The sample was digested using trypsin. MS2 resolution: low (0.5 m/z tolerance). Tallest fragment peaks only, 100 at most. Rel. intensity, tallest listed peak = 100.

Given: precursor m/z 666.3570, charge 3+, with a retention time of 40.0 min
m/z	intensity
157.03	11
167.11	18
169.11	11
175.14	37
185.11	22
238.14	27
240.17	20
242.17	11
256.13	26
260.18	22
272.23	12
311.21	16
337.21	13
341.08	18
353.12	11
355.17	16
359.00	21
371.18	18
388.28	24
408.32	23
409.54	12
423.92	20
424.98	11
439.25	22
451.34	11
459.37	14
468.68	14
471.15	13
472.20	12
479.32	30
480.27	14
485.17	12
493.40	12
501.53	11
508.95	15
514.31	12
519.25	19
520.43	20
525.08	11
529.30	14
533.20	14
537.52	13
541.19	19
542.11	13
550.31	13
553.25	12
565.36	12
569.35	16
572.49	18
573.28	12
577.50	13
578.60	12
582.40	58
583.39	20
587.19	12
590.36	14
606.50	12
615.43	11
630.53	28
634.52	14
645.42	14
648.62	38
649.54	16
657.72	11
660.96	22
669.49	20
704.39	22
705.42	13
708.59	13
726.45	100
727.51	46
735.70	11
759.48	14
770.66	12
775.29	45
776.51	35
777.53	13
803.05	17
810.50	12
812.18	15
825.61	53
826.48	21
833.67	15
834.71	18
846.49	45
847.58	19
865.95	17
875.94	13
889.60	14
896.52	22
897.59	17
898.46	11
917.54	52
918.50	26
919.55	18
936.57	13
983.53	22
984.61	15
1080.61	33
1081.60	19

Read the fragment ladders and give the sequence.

Converting the precursor at m/z 666.3570 (3+) to neutral mass gives 1996.049 Da.

y series, read from the C-terminus, starting from water plus a proton (19.018):
y1 175.14: +156.12 = R
y2 272.23: +97.09 = P
y? 582.40: +310.17 = a gap that fits F + Y, or M(+15.99) + Y (order open)
y? 669.49: +87.09 = S
y? 726.45: +56.96 = G
y? 825.61: +99.16 = V
y? 896.52: +70.91 = A
y? 983.53: +87.01 = S
y? 1080.61: +97.08 = P
Intact peptide (MH+) less the final y ion: 916.45 = a stretch of undetermined residues

Here is the b series, read from the N-terminus and starting from a proton (1.007):
b2 169.11: +168.10 = a gap that fits A + P (order open)
b3 240.17: +71.06 = A
b4 311.21: +71.04 = A
b5 439.25: +128.04 = K/Q
b? 704.39: +265.14 = a gap that fits H + K/Q (order open)
b? 775.29: +70.90 = A
b? 846.49: +71.20 = A
b? 917.54: +71.05 = A

These steps get as far as [168.10 Da]AA(K/Q)[265.14 Da]AAAPSAVGS[310.17 Da]PR, leaving the gaps open.

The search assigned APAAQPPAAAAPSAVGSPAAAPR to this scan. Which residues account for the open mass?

AP weighs 168.090, for the gap of 168.10.
PPA weighs 265.143, for the gap of 265.14.
PAAA weighs 310.164, for the gap of 310.17.
Total: 1996.049 Da calculated, 1996.049 Da from the precursor.

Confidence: high
Peak annotations: 175.14 y1 | 272.23 y2 | 582.40 y6 | 669.49 y7 | 726.45 y8 | 825.61 y9 | 896.52 y10 | 983.53 y11 | 1080.61 y12 | 169.11 b2 | 240.17 b3 | 311.21 b4 | 439.25 b5 | 704.39 b8 | 775.29 b9 | 846.49 b10 | 917.54 b11 | 459.37 b11++ | 708.59 b17++ | 565.36 y6-NH3 | 519.25 b6-NH3 | 583.39 y6 iso1 | 727.51 y8 iso1 | 826.48 y9 iso1 | 847.58 b10 iso1 | 918.50 b11 iso1 | 984.61 y11 iso1 | 1081.60 y12 iso1